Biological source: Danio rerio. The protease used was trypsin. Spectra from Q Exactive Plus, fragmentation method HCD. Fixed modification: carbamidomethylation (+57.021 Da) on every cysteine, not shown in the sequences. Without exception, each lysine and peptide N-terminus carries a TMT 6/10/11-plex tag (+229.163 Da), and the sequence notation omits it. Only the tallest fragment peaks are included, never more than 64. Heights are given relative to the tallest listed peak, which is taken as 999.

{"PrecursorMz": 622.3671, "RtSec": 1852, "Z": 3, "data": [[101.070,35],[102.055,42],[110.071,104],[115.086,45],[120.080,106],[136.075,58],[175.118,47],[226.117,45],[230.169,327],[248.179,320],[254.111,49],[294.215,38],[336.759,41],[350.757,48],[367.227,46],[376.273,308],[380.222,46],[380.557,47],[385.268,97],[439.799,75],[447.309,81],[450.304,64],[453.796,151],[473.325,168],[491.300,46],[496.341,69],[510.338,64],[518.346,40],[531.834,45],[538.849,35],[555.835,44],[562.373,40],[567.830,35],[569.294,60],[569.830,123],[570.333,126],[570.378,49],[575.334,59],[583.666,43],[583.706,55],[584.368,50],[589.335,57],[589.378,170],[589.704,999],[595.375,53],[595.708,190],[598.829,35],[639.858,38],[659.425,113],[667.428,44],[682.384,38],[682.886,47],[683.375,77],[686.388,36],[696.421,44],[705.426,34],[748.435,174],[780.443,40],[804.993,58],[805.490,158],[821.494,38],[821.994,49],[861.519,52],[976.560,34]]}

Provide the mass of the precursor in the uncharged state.
(m/z − 1.00728) × 3 = 1864.079 Da.

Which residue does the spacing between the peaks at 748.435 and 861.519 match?
Gap 113.084: leucine or isoleucine (L/I), residue mass 113.084.

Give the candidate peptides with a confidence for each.
1. KIS[+79.9663]HLGSLDK - confident

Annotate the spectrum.
110.071 [imm H]; 230.169 [tag ion]; 294.215 [b1++]; 350.757 [b2++]; 376.273 [y1]; 385.268 [b3-H3PO4++]; 453.796 [b4-H3PO4++]; 491.300 [y2]; 510.338 [b5-H3PO4++]; 538.849 [b6-H3PO4++]; 589.704 [parent-H3PO4+++]; 696.421 [b9-H3PO4++]; 748.435 [y5]; 861.519 [y6]

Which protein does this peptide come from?
Pre-B-cell leukemia homeobox interacting protein 1b isoform X1 (pbxip1b, A0AC58HGF3), residues 212 to 221.

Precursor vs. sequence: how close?
theoretical_mz=622.3670; error=+0.2 ppm.